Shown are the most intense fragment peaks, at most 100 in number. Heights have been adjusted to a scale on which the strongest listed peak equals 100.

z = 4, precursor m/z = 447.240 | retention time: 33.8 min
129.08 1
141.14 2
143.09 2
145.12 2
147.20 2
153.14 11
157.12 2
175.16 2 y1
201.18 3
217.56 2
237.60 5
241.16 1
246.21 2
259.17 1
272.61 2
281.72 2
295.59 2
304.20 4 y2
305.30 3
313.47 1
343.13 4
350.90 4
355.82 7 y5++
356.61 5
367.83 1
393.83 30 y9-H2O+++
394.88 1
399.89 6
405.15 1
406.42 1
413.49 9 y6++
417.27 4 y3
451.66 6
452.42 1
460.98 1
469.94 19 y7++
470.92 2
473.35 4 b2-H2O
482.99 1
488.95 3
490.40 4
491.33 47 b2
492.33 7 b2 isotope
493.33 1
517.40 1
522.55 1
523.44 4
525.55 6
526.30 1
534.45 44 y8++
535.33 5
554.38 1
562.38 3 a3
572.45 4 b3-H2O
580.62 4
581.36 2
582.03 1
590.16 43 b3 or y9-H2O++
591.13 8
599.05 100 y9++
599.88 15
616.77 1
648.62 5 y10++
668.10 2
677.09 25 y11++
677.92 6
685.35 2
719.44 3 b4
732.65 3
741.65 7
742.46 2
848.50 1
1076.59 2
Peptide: [iTRAQ8plex]-EGVEEIDRHIER
Confidence: 99%
PTMs: an iTRAQ 8-plex tag on the N-terminus | Formula: C68[13C]7H124N23[15N]O26 | Calculated mass: 1784.9324 Da | Explained intensity: 68% | From protein: Pre-mRNA-splicing factor 38B (Prpf38b, Q6AXY7) | Observed mass: 1784.931 Da

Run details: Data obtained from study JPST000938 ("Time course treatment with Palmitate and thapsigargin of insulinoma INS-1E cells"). Sample source (organism): Rattus rattus. Recorded for this sample: material: INS-1E insulinoma cells; strain: INS-1E. Peptides were produced with trypsin as the protease. MS instrument: LTQ Orbitrap Velos | fragmentation: CID. Fragment masses are of low resolution, good to about 0.5 m/z.